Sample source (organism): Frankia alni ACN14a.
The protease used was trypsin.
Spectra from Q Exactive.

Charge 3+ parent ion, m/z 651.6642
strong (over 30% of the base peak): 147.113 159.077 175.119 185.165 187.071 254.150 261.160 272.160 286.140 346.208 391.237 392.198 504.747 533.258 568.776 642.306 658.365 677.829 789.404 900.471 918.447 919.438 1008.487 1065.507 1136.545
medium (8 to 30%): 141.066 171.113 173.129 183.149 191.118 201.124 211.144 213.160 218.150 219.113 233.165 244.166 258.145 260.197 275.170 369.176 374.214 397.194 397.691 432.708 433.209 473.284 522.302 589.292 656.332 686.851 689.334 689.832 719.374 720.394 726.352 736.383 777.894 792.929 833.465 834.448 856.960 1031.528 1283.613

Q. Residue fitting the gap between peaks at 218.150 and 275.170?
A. Spacing 57.020 -> glycine (G), residue mass 57.021.

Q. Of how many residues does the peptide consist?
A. The peptide has 20 residues.

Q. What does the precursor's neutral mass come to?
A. M = (m/z − 1.00728) × 3 = 1951.971 Da.

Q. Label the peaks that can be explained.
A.
* 147.113 = y1 +K
* 218.150 = y2 +A
* 275.170 = y3 +G
* 346.208 = y4 +A
* 589.292 = y6 +QD
* 726.352 = y7 +H
* 1008.487 = y10 +PGQ
* 504.747 = y10²⁺
* 1065.507 = y11 +G
* 533.258 = y11²⁺
* 1136.545 = y12 +A
* 568.776 = y12²⁺
* 1283.613 = y13 +F
* 642.306 = y13²⁺
* 677.829 = y14²⁺ +A
* 777.894 = y16²⁺ +SI
* 187.071 = b2 +GE
* 286.140 = b3 +V
* 201.124 = y2-NH3
* 159.077 = a2
* 258.145 = a3
* 185.165 = internal VL-CO
* 191.118 = internal AF-CO
* 213.160 = internal VL
* 219.113 = internal AF
* 254.150 = internal SIA-H2O
* 272.160 = internal SIA

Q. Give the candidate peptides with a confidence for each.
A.
1) GEVLSIAFAGPGQHQDAGAK (99%)

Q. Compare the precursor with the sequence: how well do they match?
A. The calculated m/z equals 651.6657; accordingly, the error equals -2.3 ppm.

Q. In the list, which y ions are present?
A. y1, y2, y3, y4, y6, y7, y10, y11, y12, y13, y14 and y16.